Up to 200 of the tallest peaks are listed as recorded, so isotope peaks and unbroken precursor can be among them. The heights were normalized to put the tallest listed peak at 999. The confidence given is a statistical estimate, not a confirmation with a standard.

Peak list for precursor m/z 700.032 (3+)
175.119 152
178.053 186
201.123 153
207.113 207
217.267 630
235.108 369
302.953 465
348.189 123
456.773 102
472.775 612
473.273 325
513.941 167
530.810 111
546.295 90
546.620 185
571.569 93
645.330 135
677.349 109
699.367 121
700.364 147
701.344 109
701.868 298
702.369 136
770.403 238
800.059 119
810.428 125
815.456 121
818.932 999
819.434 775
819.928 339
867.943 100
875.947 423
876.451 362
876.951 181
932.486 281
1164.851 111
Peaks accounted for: 175.119 y1, 472.775 y7++, 645.330 y10++, 701.868 y11++, 770.403 y12++, 818.932 y13++, 875.947 y14++, 932.486 y15++, 235.108 b2, 348.189 b3, 810.428 y13-NH3++, 207.113 a2, 473.273 y7++ M+1, 702.369 y11++ M+1, 819.434 y13++ M+1, 876.451 y14++ M+1, 876.951 y14++ M+2
Match: YAINPHLTEDQRFPQLR
How sure: 0.99
Monoisotopic mass: 2097.0756 Da; Organism: Homo sapiens; Observed mass: 2097.074 Da; Residues whose order the peaks leave open: Y1-A2, T8-D10, Q11-L16

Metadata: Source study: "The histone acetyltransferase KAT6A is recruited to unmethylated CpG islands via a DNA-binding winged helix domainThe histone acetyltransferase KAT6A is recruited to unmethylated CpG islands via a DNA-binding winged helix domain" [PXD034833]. This one is from Homo sapiens. The sample: strain: HEK293; material: cells; extract: FLAG immunoprecipitation. Peptides were generated by digestion with trypsin. Fragmentation was carried out by HCD, with Q Exactive HF as the instrument.